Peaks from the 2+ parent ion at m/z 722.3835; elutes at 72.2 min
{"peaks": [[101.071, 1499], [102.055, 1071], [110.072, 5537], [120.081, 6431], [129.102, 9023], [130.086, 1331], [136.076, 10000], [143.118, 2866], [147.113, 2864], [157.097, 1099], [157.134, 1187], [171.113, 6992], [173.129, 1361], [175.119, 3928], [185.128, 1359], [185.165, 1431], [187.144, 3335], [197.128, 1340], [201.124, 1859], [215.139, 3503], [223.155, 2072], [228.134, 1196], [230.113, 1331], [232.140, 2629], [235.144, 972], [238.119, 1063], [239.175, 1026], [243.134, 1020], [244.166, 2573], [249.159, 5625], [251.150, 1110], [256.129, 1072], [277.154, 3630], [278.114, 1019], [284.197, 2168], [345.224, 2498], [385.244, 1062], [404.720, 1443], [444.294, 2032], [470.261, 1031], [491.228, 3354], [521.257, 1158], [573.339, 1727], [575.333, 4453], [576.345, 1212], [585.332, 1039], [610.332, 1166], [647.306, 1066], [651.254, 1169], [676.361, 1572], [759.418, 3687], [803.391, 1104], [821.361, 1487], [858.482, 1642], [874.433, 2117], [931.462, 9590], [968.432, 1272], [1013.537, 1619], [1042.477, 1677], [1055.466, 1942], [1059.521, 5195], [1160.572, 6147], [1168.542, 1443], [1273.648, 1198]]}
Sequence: VALTQGDWEVLGR
Conf.: very strong
Mods: none
Share of listed intensity explained: 35%
Backbone bonds with an ion: 11 of 12
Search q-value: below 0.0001
Observed mass: 1442.752 Da
Assigned peaks: 101.07 -> Imm-Q; 102.06 -> Imm-E; 143.12 -> a2; 171.11 -> b2; 175.12 -> y1; 232.14 -> y2; 284.20 -> b3; 345.22 -> y3; 385.24 -> b4; 444.29 -> y4; 521.26 -> y9-H2O²⁺; 573.34 -> y5; 759.42 -> y6; 874.43 -> y7; 931.46 -> y8; 1059.52 -> y9; 1160.57 -> y10; 1273.65 -> y11

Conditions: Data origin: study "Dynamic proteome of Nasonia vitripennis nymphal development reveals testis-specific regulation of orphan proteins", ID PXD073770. The specimen is from Nasonia vitripennis. Digestion protease: trypsin. The peptides were measured on Q Exactive HF.